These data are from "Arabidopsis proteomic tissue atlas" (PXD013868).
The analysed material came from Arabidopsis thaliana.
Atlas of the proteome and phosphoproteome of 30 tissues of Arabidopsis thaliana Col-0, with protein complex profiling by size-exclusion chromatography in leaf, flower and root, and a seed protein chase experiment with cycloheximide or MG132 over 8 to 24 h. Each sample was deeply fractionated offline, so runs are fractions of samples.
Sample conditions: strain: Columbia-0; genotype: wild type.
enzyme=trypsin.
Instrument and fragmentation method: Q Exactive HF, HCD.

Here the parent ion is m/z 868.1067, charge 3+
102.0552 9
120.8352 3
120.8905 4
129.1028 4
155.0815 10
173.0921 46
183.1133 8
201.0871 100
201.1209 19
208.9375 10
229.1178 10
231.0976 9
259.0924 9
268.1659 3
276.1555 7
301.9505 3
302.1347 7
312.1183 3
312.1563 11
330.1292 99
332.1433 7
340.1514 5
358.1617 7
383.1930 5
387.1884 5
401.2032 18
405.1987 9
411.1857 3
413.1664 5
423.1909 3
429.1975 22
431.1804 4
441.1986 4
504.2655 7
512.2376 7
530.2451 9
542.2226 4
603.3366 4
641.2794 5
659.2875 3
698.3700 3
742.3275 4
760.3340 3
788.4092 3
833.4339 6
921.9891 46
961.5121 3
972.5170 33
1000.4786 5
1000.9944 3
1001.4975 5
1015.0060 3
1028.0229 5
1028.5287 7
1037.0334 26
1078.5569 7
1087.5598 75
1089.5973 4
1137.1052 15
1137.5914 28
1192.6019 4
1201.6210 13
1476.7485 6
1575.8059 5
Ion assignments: 276.1555 -> y2+ +EK; 405.1987 -> y3+ +E; 504.2655 -> y4+ +V; 603.3366 -> y5+ +V; 833.4339 -> y7+ +TE; 961.5121 -> y8+ +K; 1476.7485 -> y12+; 1575.8059 -> y13+ +V; 788.4092 -> y13++; 921.9891 -> y16++ +PAV; 972.5170 -> y17++ +T; 1037.0334 -> y18++ +E; 1087.5598 -> y19++ +T; 1137.1052 -> y20++ +V; 1201.6210 -> y21++ +E; 201.0871 -> b2+ +AE; 330.1292 -> b3+ +E; 429.1975 -> b4+ +V; 530.2451 -> b5+ +T; 659.2875 -> b6+ +E; 760.3340 -> b7+ +T; 1000.4786 -> b18++; 129.1028 -> y1-H2O+; 387.1884 -> y3-H2O+; 1028.0229 -> y18-H2O++; 1028.5287 -> y18-NH3++; 1078.5569 -> y19-H2O++; 1192.6019 -> y21-H2O++; 312.1183 -> b3-H2O+; 411.1857 -> b4-H2O+; 512.2376 -> b5-H2O+; 641.2794 -> b6-H2O+; 742.3275 -> b7-H2O+; 173.0921 -> a2+; 302.1347 -> a3+; 401.2032 -> a4+; 229.1178 -> EV internal; 231.0976 -> TE internal; 259.0924 -> EE internal; 268.1659 -> PAV internal; 332.1433 -> TET internal; 340.1514 -> EEV-H2O internal; 358.1617 -> EEV internal; 102.0552 -> immonium E
Best hit: AEEVTETPAVVEEEKKTEVVEEK
Certainty: confident, 99%
Mass error: +2.8 ppm
Intensity explained: 83%
Bond coverage: 14 of 22
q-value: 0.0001
Protein: Cytosolic calcium-binding protein 2 (CCaP2, O65370)
Protein positions: 99-121
Species: Arabidopsis thaliana
Measured neutral mass: 2601.298 Da
Stretches of unproven order: A1-E2, P8-V10, E12-K15, T17-E18, E22-K23